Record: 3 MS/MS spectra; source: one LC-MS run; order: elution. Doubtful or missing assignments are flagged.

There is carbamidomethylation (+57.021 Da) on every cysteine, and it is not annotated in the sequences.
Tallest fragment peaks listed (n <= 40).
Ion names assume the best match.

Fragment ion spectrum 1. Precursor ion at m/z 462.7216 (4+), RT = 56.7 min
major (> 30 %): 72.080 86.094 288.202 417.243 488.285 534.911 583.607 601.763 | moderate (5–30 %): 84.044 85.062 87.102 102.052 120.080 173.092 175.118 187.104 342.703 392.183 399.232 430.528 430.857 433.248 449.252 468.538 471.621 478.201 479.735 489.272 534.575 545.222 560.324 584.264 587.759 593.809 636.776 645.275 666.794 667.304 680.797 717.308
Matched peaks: {"72.080": "immonium V", "84.044": "immonium E-H2O", "86.094": "immonium L/I", "120.080": "immonium F", "175.118": "y1", "288.202": "y2", "399.232": "y3-H2O", "417.243": "y3", "488.285": "y4", "534.575": "y14^3", "534.911": "y14^3 isotope", "545.222": "b9^2", "583.607": "y15^3", "601.763": "b10^2", "636.776": "b11-NH3^2", "645.275": "b11^2", "680.797": "b12^2"}
Best candidate: VFDKDQNGFISAAELR, carrying a calcium ion in place of two protons (+37.947 Da) at an undetermined site
Estimated probability: 90%
Alternative assignments: n/a

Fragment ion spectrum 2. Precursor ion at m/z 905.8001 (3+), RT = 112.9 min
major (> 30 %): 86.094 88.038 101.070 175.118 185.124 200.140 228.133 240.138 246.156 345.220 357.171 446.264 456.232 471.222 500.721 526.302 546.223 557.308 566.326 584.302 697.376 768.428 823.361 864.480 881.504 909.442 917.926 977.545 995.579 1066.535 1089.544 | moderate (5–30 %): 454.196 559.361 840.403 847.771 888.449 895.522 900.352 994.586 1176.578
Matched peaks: {"86.094": "immonium L/I", "88.038": "immonium D", "101.070": "immonium Q", "175.118": "y1", "200.140": "a2", "228.133": "b2", "246.156": "y2", "345.220": "y3", "357.171": "internal LQD", "446.264": "y4", "454.196": "b4-NH3", "471.222": "b4", "559.361": "y5", "584.302": "b5", "697.376": "b6", "768.428": "b7", "864.480": "b8-NH3", "881.504": "b8", "909.442": "y16-NH3^2", "917.926": "y16^2", "977.545": "b9-NH3", "994.586": "b9", "1066.535": "y19^2", "1089.544": "y9", "1176.578": "y10"}
Best candidate: NLQDIIAILGMDELSEDDK[+43.0058]LTVAR
Estimated probability: 90%
Alternative assignments: n/a

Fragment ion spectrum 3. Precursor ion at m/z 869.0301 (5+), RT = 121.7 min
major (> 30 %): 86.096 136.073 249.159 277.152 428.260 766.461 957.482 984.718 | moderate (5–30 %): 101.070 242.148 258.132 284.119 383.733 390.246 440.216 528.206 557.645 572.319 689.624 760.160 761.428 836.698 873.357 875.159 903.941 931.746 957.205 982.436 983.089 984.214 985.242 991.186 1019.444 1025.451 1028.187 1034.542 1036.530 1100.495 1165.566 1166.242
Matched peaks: {"86.096": "immonium L/I", "136.073": "immonium Y", "249.159": "a2", "277.152": "b2", "383.733": "y7^2", "390.246": "b3", "428.260": "y4", "766.461": "y7", "1028.187": "y26^3", "1165.566": "y30^3"}
Best candidate: LYIQTLDPADEDKFDFDILDTTTIWPEDLIPLQPVGR and a calcium ion in place of two protons (+37.947 Da), position not fixed by the fragments
Estimated probability: 40%
Alternative assignments: n/a

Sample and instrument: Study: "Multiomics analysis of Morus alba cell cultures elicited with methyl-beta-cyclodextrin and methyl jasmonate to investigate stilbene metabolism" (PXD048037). The sample comes from Morus alba. Sample conditions: material: suspension culture cells; extract: total protein, phenol extraction, tryptic digest. The digesting enzyme was trypsin. Setup: 6550 iFunnel Q-TOF LC/MS, CID.